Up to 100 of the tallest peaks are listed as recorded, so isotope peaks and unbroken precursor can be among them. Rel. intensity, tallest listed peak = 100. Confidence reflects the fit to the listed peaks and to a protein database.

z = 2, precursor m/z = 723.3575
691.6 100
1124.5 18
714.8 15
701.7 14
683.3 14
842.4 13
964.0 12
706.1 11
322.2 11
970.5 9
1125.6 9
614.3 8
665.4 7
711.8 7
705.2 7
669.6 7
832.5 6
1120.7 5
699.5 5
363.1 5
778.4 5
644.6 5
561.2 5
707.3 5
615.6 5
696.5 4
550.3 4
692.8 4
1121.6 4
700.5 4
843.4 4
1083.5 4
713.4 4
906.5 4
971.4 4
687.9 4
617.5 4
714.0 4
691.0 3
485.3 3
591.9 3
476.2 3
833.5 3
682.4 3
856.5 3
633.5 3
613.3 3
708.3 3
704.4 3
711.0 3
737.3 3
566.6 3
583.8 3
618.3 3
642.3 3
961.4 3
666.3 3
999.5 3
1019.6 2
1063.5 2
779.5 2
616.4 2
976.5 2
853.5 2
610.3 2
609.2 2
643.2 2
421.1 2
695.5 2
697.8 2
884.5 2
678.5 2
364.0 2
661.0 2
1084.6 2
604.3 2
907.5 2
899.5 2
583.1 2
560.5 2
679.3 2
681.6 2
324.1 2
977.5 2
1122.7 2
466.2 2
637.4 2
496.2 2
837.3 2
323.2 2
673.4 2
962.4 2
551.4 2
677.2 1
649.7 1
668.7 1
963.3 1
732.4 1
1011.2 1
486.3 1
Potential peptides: {"(cam)-TGFLKIDEYM(ox)R": 0.85}
Calculated monoisotopic mass: 1444.7021 Da
Share of listed intensity explained: 23%
Bonds covered: 6 of 10
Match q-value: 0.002
Protein: Protein phosphatase 1B (Ppm1b, P36993)
Residues: 108-118
Protein's organism: Mus musculus
Precursor neutral mass: 1444.700 Da
Peak labels:
322.2 → y2
363.1 → b3
476.2 → b4
485.3 → y3
486.3 → y3 M+1
604.3 → b5
614.3 → y4
699.5 → b6-H2O
832.5 → b7
833.5 → b7 M+1
842.4 → y6
843.4 → y6 M+1
961.4 → b8
962.4 → b8 M+1
970.5 → y7
971.4 → y7 M+1
1083.5 → y8
1084.6 → y8 M+1
1124.5 → b9
1125.6 → b9 M+1

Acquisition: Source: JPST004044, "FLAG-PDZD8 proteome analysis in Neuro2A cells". Organism(s): Mus musculus. Experimental condition: strain: Neuro2A; material: cells; extract: FLAG immunoprecipitate. Proteins were cut into peptides with trypsin. Run on LTQ Orbitrap. Fragments were measured at unit resolution, so match them within 0.5 m/z.